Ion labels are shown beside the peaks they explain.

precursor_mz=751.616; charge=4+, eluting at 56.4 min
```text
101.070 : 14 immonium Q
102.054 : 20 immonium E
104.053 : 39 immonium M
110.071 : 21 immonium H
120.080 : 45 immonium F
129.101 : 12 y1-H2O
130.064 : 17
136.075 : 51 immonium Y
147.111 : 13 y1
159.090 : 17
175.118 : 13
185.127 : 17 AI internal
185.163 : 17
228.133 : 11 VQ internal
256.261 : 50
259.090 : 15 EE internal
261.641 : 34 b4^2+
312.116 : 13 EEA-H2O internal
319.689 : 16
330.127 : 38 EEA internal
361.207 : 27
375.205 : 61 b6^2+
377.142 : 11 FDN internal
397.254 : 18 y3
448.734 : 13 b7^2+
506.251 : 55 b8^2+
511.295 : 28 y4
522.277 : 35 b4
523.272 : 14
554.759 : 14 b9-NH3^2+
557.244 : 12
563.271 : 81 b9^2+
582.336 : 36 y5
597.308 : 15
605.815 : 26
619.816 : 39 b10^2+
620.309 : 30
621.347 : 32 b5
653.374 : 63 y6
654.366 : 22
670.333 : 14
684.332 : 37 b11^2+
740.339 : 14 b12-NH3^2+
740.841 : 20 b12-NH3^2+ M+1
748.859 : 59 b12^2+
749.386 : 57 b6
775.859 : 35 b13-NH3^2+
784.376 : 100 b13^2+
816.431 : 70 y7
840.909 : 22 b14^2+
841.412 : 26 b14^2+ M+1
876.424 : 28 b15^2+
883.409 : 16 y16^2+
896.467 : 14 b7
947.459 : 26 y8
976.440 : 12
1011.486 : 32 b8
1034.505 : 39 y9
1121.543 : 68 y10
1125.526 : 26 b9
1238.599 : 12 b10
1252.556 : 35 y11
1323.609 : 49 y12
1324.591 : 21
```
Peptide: HRLDVQFDNIEEAIAMSSMYAANHLK
ID confidence: firm
Formula: C130H203N37O41S2
Calculated mass: 3002.4379 Da
Intensity explained: 83%
Backbone bonds with an ion: 21 of 25
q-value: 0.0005
Precursor neutral mass: 3002.435 Da
Stretches of unproven order: H1-D4, H24-L25

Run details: The protease here was trypsin. MS used: Q Exactive HF-X.